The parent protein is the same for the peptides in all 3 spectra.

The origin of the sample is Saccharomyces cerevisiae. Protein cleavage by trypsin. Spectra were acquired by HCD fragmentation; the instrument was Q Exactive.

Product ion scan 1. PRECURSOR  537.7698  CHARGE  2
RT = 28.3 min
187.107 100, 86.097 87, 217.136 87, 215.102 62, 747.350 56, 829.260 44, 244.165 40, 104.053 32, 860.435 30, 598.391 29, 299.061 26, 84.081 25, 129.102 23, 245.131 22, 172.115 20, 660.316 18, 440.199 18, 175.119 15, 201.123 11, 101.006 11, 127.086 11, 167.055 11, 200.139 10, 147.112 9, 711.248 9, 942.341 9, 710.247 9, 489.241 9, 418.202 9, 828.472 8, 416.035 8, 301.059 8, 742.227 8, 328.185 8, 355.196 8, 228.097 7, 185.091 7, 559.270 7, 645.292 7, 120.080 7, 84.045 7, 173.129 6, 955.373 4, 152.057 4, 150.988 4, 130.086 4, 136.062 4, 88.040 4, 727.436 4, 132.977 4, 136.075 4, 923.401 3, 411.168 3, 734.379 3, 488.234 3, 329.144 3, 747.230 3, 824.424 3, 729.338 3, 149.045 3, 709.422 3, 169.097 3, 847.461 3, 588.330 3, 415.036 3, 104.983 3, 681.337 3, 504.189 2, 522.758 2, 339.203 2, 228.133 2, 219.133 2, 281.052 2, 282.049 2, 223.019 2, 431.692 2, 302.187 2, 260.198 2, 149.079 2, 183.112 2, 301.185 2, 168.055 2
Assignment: DVISTADEPK
Confidence: 99%
Annotation:
147.112	y1
244.165	y2
488.234	y4
559.270	y5
660.316	y6
747.350	y7
860.435	y8
215.102	b2
328.185	b3
129.102	y1-H2O
130.086	y1-NH3
355.196	y3-H2O
729.338	y7-H2O
88.040	a1
187.107	a2
173.129	internal-IS-CO
183.112	internal-IS-H2O
201.123	internal-IS
84.045	Imm-E-H2O
84.081	Imm-K-NH3
86.097	Imm-L/I

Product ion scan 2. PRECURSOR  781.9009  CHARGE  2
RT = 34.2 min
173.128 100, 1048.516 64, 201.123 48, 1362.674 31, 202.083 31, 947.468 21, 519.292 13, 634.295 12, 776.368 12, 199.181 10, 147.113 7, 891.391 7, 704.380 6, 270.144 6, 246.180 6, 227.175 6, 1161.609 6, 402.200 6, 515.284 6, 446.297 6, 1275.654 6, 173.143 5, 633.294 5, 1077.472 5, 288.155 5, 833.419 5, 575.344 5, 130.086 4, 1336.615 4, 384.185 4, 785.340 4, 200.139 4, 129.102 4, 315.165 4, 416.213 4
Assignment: TVSNITNEEESIVK
Confidence: 99%
Annotation:
147.113	y1
246.180	y2
446.297	y4
575.344	y5
704.380	y6
833.419	y7
947.468	y8
1048.516	y9
1161.609	y10
1275.654	y11
1362.674	y12
201.123	b2
288.155	b3
402.200	b4
515.284	b5
129.102	y1-H2O
130.086	y1-NH3
270.144	b3-H2O
384.185	b4-H2O
173.128	a2
202.083	internal-SN
315.165	internal-SNI
416.213	internal-SNIT

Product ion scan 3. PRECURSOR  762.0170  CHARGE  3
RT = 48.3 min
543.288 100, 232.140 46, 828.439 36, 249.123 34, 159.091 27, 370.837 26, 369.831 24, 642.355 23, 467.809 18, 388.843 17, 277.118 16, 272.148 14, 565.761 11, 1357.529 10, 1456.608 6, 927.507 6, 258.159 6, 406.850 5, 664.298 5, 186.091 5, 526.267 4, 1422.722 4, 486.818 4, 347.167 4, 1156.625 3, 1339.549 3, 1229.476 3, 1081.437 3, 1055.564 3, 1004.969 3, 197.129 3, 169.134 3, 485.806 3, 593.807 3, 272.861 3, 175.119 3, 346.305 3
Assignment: FEDGSYYHETQVWVPVDGR
Confidence: 99%
Annotation:
175.119	y1
232.140	y2
347.167	y3
543.288	y5
272.148	y5++
642.355	y6
828.439	y7
927.507	y8
1055.564	y9
1156.625	y10
1422.722	y12
277.118	b2
1229.476	b10
1357.529	b11
1456.608	b12
526.267	y5-NH3
249.123	a2
169.134	internal-VP-CO
197.129	internal-VP
159.091	Imm-W

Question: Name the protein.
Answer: SMY2 homolog 2 (SYH1, Q02875).

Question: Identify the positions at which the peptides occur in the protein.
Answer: FEDGSYYHETQVWVPVDGR (271-289), TVSNITNEEESIVK (345-358), DVISTADEPK (391-400).

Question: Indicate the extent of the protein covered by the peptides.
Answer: The peptides cover 43 of the 849 residues, i.e. 5%.